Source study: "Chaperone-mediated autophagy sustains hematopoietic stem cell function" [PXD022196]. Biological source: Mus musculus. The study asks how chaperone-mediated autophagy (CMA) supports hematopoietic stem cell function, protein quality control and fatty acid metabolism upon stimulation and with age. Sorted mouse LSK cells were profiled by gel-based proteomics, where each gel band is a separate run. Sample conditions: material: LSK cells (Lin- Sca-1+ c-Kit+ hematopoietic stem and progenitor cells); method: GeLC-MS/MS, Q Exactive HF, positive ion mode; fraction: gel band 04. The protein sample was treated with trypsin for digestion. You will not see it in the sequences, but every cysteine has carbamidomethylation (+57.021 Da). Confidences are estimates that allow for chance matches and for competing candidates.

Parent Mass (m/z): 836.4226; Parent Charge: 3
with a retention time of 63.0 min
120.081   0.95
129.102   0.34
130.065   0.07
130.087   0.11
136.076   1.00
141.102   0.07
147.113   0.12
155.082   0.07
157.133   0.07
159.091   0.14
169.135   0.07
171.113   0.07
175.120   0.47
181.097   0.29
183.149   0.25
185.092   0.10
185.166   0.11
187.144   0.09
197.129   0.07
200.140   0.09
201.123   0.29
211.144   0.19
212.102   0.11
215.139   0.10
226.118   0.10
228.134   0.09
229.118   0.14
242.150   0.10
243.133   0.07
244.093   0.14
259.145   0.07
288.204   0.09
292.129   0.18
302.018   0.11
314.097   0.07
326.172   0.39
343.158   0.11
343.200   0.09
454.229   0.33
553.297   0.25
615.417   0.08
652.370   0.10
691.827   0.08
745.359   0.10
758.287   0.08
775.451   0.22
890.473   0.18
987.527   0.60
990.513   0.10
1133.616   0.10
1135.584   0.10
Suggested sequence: YQPLDQVVVDDTFPDCTLLLR
Estimated probability: 90%
Modified residues: only the fixed ones; Calculated monoisotopic mass: 2506.2414 Da; Mass error: +1.8 ppm; Cleavages seen: 8 of 20; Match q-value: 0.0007; Source protein: Ribonuclease H2 subunit B (Rnaseh2b, Q80ZV0); Position in protein: 110-130
Peaks accounted for:
120.081   0.95 immonium F
129.102   0.34 unassigned
130.065   0.07 unassigned
130.087   0.11 unassigned
136.076   1.00 immonium Y
141.102   0.07 unassigned
147.113   0.12 unassigned
155.082   0.07 unassigned
157.133   0.07 unassigned
159.091   0.14 unassigned
169.135   0.07 unassigned
171.113   0.07 unassigned
175.120   0.47 y(1)
181.097   0.29 unassigned
183.149   0.25 int. PL-CO
185.092   0.10 unassigned
185.166   0.11 unassigned
187.144   0.09 int. TL-CO
197.129   0.07 int. TL-H2O
200.140   0.09 int. QV-CO
201.123   0.29 int. LD-CO
211.144   0.19 int. PL
212.102   0.11 unassigned
215.139   0.10 int. TL
226.118   0.10 int. QP
228.134   0.09 int. QV
229.118   0.14 int. LD
242.150   0.10 unassigned
243.133   0.07 unassigned
244.093   0.14 int. DQ
259.145   0.07 unassigned
288.204   0.09 y(2)
292.129   0.18 b(2)
302.018   0.11 unassigned
314.097   0.07 unassigned
326.172   0.39 int. PLD
343.158   0.11 unassigned
343.200   0.09 unassigned
454.229   0.33 int. QPLD
553.297   0.25 int. PLDQV
615.417   0.08 y(5)
652.370   0.10 int. PLDQVV
691.827   0.08 unassigned
745.359   0.10 b(6)
758.287   0.08 unassigned
775.451   0.22 y(6)
890.473   0.18 y(7)
987.527   0.60 y(8)
990.513   0.10 unassigned
1133.616   0.10 unassigned
1135.584   0.10 unassigned